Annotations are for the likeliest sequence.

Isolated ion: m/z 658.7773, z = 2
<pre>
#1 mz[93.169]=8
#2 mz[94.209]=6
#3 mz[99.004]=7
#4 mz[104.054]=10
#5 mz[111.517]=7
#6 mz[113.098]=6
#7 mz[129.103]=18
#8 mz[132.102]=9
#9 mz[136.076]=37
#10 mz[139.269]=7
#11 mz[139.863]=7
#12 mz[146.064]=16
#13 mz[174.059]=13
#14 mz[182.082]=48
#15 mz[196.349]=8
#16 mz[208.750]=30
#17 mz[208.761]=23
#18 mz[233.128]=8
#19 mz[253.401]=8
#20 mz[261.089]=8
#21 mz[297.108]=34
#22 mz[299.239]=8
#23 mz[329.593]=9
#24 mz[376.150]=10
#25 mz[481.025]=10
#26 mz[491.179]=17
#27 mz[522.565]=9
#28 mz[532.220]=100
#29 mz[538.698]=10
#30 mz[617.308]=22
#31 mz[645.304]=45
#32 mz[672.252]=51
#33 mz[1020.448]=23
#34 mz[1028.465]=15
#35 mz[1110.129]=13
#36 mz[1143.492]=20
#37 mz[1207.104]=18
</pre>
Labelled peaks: 104.054 -> Imm-M, 136.076 -> Imm-Y, 146.064 -> a1, 174.059 -> b1, 182.082 -> y1, 261.089 -> a2, 297.108 -> y2, 376.150 -> int. PYD, 491.179 -> int. PYDD, 532.220 -> b4, 617.308 -> a5, 645.304 -> b5, 672.252 -> y5, 1020.448 -> b8, 1028.465 -> y8, 1143.492 -> y9
Match: (ac)-MDSRIPYDDY, probability 99%
PTMs: acetylation on the N-terminus | Precursor mass error: +0.7 ppm | Explained intensity: 67% | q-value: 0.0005 | From protein: PDZ domain-containing protein 11 (PDZD11, Q5EBL8) | Position in protein: 1-10 | Species: Homo sapiens | Neutral mass: 1315.540 Da

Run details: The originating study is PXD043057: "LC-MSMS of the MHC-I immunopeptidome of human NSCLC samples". Sample source (organism): Homo sapiens. Experimental condition: material: lung tumor tissue; clinical group: non-small cell lung carcinoma; extract: MHC class I immunoprecipitation (W6/32), eluted peptides. Proteolytic digestion was not part of the sample preparation. Data were collected on orbitrap.